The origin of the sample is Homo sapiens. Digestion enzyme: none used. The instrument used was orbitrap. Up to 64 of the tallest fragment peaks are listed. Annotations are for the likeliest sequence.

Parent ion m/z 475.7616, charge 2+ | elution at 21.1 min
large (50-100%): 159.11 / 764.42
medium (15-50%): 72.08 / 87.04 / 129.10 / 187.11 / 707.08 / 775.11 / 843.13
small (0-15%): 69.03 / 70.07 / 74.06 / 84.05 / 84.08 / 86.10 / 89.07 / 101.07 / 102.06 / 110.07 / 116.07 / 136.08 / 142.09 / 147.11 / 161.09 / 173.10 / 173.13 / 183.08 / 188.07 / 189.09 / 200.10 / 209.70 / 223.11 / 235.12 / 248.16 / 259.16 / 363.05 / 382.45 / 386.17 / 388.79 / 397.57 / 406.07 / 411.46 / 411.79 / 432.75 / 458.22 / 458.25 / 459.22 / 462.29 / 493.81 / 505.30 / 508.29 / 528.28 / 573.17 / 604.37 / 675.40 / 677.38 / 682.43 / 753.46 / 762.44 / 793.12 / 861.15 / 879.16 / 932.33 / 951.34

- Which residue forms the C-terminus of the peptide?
  K, lysine.

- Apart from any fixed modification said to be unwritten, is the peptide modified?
  None to report.

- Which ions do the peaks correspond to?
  {"y1 +K": 147.11, "y2 +T": 248.16, "y4 +TI": 462.29, "y6 +SQ": 677.38, "y7 +S": 764.42, "b2 +SV": 187.11, "y1-H2O": 129.10, "a2": 159.11, "imm(V)": 72.08, "imm(T)": 74.06, "imm(Q-NH3)": 84.05, "imm(K-NH3)": 84.08, "imm(L/I)": 86.10, "imm(Q)": 101.07}

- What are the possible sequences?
  SVSSQTITK
Probability: 0.90